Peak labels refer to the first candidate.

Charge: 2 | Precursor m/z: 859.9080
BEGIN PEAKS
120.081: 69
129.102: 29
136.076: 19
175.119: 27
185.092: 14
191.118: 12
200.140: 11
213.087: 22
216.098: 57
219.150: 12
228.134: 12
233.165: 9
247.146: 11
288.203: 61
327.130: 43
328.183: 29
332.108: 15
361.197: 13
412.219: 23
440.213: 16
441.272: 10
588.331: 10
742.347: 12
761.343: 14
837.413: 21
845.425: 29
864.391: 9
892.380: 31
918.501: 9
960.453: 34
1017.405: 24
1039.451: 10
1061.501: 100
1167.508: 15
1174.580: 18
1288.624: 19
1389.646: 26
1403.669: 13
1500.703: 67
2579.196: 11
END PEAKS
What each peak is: y1 175.119; y2 361.197; y4 588.331; y6 845.425; y7 960.453; y8 1061.501; y9 1174.580; y10 1288.624; y11 1403.669; y12 1500.703; b7-NH3 742.347; a2 191.118; internal PD-CO 185.092; internal NI-CO 200.140; internal PD 213.087; internal NI 228.134; internal PDN 327.130; internal PDNI 440.213; imm(F) 120.081
Putative peptide: FAPDNITDQENLWR (prob. 0.99)
Error: -2.6 ppm; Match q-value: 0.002; Organism: Nematostella vectensis; Peptide ends: one end was not made by the enzyme; Order not fixed by the main ion series: F1-A2, Q9-E10, N11-L12

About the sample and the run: Origin (species): Nematostella vectensis. The proteins underwent trypsin digestion. Instrument = Q Exactive. The peak lists were processed by MaxQuant, which moves fragments of known charge to their 1+ m/z.